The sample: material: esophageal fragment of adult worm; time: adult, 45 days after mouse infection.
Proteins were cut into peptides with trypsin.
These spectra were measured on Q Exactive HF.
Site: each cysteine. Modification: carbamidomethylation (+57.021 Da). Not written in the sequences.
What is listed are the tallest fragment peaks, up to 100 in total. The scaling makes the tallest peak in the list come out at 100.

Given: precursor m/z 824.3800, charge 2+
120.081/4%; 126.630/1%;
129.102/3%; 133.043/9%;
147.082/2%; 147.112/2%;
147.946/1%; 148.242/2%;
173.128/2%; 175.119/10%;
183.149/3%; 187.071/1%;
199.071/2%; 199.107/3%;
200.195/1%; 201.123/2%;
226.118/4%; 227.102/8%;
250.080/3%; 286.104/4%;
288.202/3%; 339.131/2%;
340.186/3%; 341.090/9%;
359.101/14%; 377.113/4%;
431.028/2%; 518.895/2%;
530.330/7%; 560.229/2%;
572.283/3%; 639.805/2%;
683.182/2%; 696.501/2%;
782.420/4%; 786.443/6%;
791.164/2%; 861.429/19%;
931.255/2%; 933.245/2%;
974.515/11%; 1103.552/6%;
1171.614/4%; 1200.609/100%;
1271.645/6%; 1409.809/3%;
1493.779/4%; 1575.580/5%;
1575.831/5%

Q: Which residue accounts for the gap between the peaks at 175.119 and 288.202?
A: The separation is 113.083, consistent with leucine or isoleucine (L/I) at residue mass 113.084.

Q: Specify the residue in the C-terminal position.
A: R, that is, arginine.

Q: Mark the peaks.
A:
y1+ +R: 175.119
y2+ +I: 288.202
y4+ +EL: 530.330
y7+ +SED: 861.429
y8+ +L: 974.515
y9+ +E: 1103.552
y10+ +P: 1200.609
y11+ +A: 1271.645
b3+ +ESC: 377.113
b2-H2O+: 199.071
b3-H2O+: 359.101
LS-CO internal: 173.128
PE-CO internal: 199.107
LS internal: 201.123
PE internal: 227.102
PEL internal: 340.186
immonium C(cam): 133.043

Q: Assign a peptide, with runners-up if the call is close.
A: ESCAPELSEDELIR
ID confidence: almost certain

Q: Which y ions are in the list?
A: y1, y2, y4, y7, y8, y9, y10 and y11.

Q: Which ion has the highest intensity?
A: m/z 1200.609 is due to y10+, that is, the last 10 residues (PELSEDELIR), charge 1+.

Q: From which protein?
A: Bifunctional lysine-specific demethylase and histidyl-hydroxylase (A0A5K4F8J6), residues 536 to 549; the same sequence is also encoded elsewhere (other genes: 2).